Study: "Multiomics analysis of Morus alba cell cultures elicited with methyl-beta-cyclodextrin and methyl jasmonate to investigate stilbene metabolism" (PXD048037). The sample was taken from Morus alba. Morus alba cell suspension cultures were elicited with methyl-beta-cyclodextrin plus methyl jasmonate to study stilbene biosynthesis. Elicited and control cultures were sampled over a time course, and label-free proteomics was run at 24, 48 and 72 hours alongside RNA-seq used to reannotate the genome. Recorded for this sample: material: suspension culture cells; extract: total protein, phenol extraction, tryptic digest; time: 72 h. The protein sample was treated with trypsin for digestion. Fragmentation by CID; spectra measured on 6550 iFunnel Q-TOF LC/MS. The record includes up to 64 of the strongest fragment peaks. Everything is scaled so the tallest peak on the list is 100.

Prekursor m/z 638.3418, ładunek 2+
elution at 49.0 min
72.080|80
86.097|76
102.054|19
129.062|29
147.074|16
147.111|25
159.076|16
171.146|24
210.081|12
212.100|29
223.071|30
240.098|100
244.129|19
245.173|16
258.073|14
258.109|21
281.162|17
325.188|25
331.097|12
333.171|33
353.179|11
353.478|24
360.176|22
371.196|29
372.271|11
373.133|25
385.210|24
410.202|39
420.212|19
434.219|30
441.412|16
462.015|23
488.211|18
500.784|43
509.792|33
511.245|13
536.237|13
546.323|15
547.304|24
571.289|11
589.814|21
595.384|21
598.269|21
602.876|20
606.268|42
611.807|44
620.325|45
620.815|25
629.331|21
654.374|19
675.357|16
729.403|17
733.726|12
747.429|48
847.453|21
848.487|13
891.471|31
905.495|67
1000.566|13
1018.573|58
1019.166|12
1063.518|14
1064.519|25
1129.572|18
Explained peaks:
y1	147.111
y3	333.171
y4	434.219
y5	547.304
y7	747.429
y8	848.487
y9	905.495
y10	1018.573
y10^2+	509.792
b2	258.109
b3	371.196
b11	1129.572
y7-H2O	729.403
y10-H2O	1000.566
y10-H2O^2+	500.784
b2-H2O	240.098
b3-H2O	353.179
b4-H2O	410.202
b5-H2O	511.245
a1	102.054
parent-H2O^2+	629.331
internal-GT	159.076
imm. L/I	86.097
Shortlist:
#1 EQLGTSLLTGEK [99%]
Formula: C54H94N14O21; Theoretical neutral mass: 1274.6718 Da; Matched intensity: 45%; Source protein: Phenylalanine ammonia-lyase (PAL, A0A068CAA9); Measured neutral mass: 1274.669 Da; Stretches of unproven order: E1-Q2, S6-L7, G10-E11